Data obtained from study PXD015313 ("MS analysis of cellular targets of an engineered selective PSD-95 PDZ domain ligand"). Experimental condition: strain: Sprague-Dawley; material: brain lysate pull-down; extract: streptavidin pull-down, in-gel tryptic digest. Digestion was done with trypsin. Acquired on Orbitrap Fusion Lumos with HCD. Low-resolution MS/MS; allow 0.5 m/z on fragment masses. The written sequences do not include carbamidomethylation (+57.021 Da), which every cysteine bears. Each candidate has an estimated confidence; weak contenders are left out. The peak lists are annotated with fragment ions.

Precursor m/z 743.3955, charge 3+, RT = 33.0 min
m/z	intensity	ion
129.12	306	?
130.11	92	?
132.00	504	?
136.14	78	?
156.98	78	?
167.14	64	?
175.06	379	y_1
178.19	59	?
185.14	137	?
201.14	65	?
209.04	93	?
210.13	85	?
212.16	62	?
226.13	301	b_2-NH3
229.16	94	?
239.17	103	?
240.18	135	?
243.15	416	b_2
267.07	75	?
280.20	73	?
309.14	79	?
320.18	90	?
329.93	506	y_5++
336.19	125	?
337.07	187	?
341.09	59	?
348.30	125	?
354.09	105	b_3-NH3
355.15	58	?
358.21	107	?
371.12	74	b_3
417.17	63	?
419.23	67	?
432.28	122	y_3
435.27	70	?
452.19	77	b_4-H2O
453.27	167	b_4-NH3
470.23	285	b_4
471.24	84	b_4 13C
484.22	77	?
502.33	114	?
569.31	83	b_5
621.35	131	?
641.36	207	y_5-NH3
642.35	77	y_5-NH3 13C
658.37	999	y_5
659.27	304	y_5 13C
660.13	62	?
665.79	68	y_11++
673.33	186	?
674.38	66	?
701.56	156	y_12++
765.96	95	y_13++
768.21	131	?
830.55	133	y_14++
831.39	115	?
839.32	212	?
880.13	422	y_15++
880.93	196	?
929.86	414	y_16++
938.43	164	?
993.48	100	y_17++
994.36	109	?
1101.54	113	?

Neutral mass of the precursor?
2227.165 Da, calculated as (m/z − 1.00728) × 3.

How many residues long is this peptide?
Residue count: 19.

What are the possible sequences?
1. NQKVVEEAPSIFLDPETRR | 99%

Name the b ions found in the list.
b2, b3, b4 and b5.

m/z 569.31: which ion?
The ion at m/z 569.31 is b_5, corresponding to the first 5 residues (NQKVV), charge 1+.

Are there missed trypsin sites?
Cleavage did not occur after K3 and R18; the total is 2.